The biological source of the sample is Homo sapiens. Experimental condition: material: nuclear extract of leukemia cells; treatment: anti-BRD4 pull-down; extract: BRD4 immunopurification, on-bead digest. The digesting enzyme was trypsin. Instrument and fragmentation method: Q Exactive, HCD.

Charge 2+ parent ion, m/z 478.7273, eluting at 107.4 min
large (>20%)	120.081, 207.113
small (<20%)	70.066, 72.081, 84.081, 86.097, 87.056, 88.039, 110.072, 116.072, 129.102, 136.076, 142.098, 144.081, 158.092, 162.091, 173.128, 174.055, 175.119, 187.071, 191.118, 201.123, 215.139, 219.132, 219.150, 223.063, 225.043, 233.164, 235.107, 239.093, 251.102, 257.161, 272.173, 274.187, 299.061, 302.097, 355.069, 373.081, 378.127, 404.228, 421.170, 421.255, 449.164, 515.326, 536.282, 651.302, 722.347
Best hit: SFADDFVR
Certainty: near certain
PTMs: none; Theoretical neutral mass: 955.4399 Da; Precursor error: +0.1 ppm; Intensity explained: 70%; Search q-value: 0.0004; From protein: Serpin H1 (SERPINH1, P50454); Observed mass: 955.440 Da; Termini: one end was not made by the enzyme
Ions assigned: 72.081 Imm-V, 88.039 Imm-D, 120.081 Imm-F, 158.092 y1-NH3, 175.119 y1, 187.071 internal AD, 207.113 a2, 235.107 b2, 257.161 y2-NH3, 274.187 y2, 302.097 internal ADD, 378.127 internal DDF, 404.228 y3-NH3, 421.170 b4, 421.255 y3, 449.164 internal FADD, 536.282 y4, 651.302 y5, 722.347 y6